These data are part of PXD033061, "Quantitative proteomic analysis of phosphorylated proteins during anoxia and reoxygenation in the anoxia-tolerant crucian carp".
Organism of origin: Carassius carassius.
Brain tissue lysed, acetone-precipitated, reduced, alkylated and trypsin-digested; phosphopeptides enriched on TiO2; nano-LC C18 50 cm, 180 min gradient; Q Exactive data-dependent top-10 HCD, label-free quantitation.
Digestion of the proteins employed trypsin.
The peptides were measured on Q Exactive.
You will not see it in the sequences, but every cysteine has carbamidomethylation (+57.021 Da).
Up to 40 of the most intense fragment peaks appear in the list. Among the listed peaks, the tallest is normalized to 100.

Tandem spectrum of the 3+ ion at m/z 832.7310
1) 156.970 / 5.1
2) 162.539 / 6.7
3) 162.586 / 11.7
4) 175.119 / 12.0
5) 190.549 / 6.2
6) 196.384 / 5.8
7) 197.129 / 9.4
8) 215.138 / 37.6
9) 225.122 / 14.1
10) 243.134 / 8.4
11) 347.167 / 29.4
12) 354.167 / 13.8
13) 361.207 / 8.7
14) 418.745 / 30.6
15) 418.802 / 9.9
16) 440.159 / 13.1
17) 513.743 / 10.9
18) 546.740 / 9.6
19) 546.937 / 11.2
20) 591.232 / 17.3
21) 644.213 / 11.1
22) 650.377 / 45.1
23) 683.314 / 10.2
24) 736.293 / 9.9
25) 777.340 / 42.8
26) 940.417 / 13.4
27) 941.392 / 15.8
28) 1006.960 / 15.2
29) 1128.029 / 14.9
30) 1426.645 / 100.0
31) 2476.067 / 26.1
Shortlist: {"EIEIDNDLKPLEFYSVEDGDR": "probable"}
PTMs: none
Molecular formula: C109H166N26O41
Precursor mass error: +0.3 ppm
Explained intensity: 48%
Backbone bonds with an ion: 6 of 20
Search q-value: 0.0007
Protein match: Tubulin-specific chaperone E-like (LOC113110623, A0A6P6QBF5)
Neutral mass: 2495.171 Da
Stretches of unproven order: E1-I2, E3-K9, P10-Y14, S15-V16, E17-D18, G19-D20
Peak assignments:
1) 156.970 / 5.1 [unassigned]
2) 162.539 / 6.7 [unassigned]
3) 162.586 / 11.7 [unassigned]
4) 175.119 / 12.0 [y1]
5) 190.549 / 6.2 [unassigned]
6) 196.384 / 5.8 [unassigned]
7) 197.129 / 9.4 [unassigned]
8) 215.138 / 37.6 [a2]
9) 225.122 / 14.1 [b2-H2O]
10) 243.134 / 8.4 [b2]
11) 347.167 / 29.4 [y3]
12) 354.167 / 13.8 [b3-H2O]
13) 361.207 / 8.7 [unassigned]
14) 418.745 / 30.6 [unassigned]
15) 418.802 / 9.9 [unassigned]
16) 440.159 / 13.1 [unassigned]
17) 513.743 / 10.9 [unassigned]
18) 546.740 / 9.6 [unassigned]
19) 546.937 / 11.2 [unassigned]
20) 591.232 / 17.3 [y5]
21) 644.213 / 11.1 [unassigned]
22) 650.377 / 45.1 [unassigned]
23) 683.314 / 10.2 [unassigned]
24) 736.293 / 9.9 [unassigned]
25) 777.340 / 42.8 [y7]
26) 940.417 / 13.4 [unassigned]
27) 941.392 / 15.8 [unassigned]
28) 1006.960 / 15.2 [unassigned]
29) 1128.029 / 14.9 [unassigned]
30) 1426.645 / 100.0 [y12]
31) 2476.067 / 26.1 [unassigned]